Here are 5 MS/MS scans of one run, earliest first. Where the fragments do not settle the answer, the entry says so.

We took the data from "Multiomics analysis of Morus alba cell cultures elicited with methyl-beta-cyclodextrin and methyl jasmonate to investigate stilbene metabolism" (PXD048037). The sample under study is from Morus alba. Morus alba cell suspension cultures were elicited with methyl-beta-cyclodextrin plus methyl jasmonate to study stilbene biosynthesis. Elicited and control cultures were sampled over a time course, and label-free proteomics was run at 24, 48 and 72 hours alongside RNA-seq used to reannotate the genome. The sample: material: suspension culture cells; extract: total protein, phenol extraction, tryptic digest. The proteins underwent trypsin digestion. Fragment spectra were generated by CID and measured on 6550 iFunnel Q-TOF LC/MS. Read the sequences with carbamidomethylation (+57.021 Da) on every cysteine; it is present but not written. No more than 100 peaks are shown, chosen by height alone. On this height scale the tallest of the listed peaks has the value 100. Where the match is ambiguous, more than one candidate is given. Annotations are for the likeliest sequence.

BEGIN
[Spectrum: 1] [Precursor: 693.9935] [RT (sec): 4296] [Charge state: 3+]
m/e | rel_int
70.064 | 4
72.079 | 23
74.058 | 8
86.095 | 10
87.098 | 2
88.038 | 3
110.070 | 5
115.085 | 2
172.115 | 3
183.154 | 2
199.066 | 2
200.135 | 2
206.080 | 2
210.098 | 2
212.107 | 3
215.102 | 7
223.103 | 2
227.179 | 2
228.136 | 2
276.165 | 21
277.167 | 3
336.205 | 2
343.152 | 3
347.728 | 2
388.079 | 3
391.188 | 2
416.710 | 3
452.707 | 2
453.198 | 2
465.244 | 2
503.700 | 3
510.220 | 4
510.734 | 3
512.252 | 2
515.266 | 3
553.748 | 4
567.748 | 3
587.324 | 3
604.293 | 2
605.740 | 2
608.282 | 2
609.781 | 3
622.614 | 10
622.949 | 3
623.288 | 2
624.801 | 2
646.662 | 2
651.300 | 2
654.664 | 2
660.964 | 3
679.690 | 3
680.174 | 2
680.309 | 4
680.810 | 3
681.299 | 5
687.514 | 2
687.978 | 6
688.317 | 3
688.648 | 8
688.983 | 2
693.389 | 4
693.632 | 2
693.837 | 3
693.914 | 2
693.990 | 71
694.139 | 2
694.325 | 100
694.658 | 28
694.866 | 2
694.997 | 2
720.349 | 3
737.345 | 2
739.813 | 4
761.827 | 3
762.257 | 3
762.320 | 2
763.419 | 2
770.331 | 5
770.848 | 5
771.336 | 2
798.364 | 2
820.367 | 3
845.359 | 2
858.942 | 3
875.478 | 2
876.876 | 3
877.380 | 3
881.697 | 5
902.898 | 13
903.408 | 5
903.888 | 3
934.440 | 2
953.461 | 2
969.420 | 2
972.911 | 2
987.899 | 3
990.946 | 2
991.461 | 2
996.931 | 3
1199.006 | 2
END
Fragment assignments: 276.165 y_2+ +TR; 391.188 y_3+ +D; 720.349 y_6+ +ITD; 770.331 y_13++; 876.876 y_15++ +NV; 990.946 y_17++ +DL; 660.964 y_17+++; 215.102 b_2+ +VD; 761.827 y_13-NH3++; 687.978 p-H2O+++; 693.990 p+++; 70.064 P immonium; 72.079 V immonium; 86.095 L/I immonium; 88.038 D immonium; 87.098 L/I immonium isotope; 277.167 y_2+ isotope; 688.317 p-H2O+++ isotope; 688.648 p-H2O+++ 2nd isotope; 688.983 p-H2O+++ 3rd isotope; 694.325 p+++ isotope; 694.658 p+++ 2nd isotope; 694.997 p+++ 3rd isotope; 877.380 y_15++ isotope
Interpretation: VDLNVPLDDNLNITDDTR, carrying a potassium ion in place of a proton (+37.956 Da) at an undetermined site
Certainty: 40%
Measured neutral mass: 2078.959 Da

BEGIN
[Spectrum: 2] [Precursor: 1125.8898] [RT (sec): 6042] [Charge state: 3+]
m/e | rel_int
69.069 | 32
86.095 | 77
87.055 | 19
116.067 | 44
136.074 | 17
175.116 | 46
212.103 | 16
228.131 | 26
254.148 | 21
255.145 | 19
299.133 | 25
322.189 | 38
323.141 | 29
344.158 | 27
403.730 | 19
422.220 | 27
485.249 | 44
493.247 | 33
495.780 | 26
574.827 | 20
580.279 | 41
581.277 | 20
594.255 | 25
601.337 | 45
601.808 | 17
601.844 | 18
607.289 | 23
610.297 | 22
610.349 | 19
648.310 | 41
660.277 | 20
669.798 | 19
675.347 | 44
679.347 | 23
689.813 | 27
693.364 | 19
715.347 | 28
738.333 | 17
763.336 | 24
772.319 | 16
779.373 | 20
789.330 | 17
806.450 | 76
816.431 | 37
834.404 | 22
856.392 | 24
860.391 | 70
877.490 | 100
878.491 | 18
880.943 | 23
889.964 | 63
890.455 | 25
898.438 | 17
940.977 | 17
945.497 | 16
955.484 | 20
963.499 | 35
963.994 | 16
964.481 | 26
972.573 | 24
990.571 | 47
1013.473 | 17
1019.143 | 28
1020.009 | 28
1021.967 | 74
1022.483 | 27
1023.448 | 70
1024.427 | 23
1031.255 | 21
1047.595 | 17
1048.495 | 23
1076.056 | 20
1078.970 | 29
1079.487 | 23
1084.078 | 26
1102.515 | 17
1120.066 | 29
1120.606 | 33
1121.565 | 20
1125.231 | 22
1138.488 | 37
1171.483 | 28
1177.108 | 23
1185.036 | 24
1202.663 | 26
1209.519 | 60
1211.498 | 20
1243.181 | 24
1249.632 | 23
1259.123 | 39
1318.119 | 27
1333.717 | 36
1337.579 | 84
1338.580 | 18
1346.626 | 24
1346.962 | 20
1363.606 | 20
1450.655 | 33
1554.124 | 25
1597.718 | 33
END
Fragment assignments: none made
Interpretation: no confident match
Measured neutral mass: 3374.648 Da

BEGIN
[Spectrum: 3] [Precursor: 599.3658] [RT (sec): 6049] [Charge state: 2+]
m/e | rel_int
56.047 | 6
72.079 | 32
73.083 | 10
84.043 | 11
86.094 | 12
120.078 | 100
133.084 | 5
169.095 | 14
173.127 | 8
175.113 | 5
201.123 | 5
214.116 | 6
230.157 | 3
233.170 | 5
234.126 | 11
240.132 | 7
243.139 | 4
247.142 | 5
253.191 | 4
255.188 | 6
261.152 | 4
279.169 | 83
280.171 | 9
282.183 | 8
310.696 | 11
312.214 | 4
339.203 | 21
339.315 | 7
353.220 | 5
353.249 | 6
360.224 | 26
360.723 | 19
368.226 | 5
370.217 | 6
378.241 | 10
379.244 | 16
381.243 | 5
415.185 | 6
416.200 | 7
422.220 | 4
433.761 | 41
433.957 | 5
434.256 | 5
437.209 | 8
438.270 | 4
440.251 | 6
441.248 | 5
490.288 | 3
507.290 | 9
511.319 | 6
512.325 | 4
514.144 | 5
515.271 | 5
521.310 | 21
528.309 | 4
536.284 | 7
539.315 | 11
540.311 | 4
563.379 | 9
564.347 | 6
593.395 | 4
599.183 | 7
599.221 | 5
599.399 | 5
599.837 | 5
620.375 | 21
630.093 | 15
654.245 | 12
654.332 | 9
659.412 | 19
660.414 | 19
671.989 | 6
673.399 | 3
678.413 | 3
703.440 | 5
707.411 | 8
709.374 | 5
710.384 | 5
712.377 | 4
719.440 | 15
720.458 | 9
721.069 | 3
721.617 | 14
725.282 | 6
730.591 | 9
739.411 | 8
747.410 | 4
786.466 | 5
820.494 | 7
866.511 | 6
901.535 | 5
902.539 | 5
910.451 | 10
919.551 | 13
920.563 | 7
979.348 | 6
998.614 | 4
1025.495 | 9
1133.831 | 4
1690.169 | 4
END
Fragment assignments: 279.169 y_2+ +FL; 378.241 y_3+ +V; 659.412 y_6+ +PAI; 201.123 b_2+ +TV; 440.251 b_5+ +PAA; 539.315 b_6+ +V; 707.411 b_8+ +PA; 820.494 b_9+ +I; 919.551 b_10+ +V; 521.310 b_6-H2O+; 901.535 b_10-H2O+; 173.127 a_2+; 240.132 internal PAA; 282.183 internal PAI; 339.203 internal VPAA; 507.290 internal PAAVPA; 72.079 V immonium; 86.094 L/I immonium; 120.078 F immonium; 280.171 y_2+ isotope; 902.539 b_10-H2O+ isotope
Interpretation: TVPAAVPAIVFL
Certainty: 99%
Explained intensity: 40%
Bond coverage: 6 of 11
Measured neutral mass: 1196.717 Da

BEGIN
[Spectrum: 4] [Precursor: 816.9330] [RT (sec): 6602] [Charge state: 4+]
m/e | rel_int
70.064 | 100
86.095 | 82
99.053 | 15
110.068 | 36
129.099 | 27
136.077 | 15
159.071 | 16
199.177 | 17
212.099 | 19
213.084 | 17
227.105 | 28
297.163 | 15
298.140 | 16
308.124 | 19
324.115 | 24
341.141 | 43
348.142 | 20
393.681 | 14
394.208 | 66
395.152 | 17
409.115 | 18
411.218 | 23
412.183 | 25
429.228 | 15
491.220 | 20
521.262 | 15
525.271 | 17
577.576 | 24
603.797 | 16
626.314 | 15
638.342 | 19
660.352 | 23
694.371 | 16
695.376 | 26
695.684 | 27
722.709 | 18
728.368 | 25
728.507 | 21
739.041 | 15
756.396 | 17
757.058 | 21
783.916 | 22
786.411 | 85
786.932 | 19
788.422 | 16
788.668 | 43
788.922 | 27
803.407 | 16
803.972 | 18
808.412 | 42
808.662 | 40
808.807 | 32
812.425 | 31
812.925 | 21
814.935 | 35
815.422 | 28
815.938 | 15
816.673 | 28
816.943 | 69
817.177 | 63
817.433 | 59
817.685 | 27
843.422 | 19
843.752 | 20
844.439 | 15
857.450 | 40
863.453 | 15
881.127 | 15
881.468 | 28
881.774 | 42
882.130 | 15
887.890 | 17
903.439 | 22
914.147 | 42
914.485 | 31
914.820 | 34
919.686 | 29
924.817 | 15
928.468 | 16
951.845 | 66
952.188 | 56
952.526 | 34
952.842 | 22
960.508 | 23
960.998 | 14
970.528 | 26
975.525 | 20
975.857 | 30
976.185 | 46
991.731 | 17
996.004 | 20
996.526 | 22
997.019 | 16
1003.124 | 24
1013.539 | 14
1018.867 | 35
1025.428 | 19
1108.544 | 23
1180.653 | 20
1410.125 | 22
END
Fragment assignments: none made
Interpretation: no reliable match
Measured neutral mass: 3263.703 Da

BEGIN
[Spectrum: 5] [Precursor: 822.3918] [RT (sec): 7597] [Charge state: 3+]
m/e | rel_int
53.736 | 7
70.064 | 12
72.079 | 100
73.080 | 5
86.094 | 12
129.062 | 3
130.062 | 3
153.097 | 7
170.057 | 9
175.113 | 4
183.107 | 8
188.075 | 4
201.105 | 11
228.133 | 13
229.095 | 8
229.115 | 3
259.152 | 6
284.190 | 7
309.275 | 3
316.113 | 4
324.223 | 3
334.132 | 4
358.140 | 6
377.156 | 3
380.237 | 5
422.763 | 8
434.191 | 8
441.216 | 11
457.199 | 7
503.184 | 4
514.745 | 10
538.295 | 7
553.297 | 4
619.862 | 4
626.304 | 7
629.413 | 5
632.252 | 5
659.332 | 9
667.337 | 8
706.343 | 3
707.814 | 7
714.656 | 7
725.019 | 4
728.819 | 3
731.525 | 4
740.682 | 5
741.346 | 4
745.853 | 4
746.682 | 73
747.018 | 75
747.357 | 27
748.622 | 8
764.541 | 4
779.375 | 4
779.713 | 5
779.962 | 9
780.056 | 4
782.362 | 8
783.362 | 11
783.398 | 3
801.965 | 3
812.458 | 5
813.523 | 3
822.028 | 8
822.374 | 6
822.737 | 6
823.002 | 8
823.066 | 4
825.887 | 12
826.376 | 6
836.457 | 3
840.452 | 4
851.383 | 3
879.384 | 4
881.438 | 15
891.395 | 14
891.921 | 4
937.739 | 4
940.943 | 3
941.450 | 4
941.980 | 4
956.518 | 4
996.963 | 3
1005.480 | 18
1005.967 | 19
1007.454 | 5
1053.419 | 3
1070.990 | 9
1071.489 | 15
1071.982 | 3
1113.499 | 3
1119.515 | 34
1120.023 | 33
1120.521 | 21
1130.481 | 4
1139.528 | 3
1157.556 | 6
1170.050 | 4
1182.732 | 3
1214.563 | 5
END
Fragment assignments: none made
Interpretation: none found
Measured neutral mass: 2464.154 Da